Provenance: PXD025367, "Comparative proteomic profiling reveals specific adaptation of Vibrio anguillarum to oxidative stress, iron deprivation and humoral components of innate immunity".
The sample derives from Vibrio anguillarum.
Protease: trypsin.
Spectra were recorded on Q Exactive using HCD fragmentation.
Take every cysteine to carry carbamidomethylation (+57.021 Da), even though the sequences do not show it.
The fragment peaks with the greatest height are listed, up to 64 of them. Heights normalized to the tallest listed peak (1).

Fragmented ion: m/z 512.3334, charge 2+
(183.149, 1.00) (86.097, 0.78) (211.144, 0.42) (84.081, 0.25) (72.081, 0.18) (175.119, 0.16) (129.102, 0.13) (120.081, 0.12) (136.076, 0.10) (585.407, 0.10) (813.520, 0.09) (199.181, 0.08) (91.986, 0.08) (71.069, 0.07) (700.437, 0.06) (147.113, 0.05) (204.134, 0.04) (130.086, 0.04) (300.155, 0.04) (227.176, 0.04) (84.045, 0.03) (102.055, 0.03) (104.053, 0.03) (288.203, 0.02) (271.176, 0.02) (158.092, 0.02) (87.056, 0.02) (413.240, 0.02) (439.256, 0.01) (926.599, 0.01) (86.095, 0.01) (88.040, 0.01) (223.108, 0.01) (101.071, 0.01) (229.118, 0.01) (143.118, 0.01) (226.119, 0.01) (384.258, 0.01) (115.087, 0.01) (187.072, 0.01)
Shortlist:
1) PLLDALLLR 99%
PTMs: none
Chemical formula: C48H86N12O12
Calculated monoisotopic mass: 1022.6488 Da
Mass error: +3.3 ppm
Intensity explained: 70%
Bond coverage: 6 of 8
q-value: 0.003
Precursor neutral mass: 1022.652 Da
Order not fixed by the main ion series: A5-L7
Peak labels:
175.119,y1
288.203,y2
585.407,y5
700.437,y6
813.520,y7
926.599,y8
211.144,b2
439.256,b4
158.092,y1-NH3
271.176,y2-NH3
384.258,y3-NH3
183.149,a2
187.072,int DA
199.181,int LL-CO
227.176,int LL
229.118,int LD
300.155,int LDA
413.240,int LLDA
86.097,L/I immonium
88.040,D immonium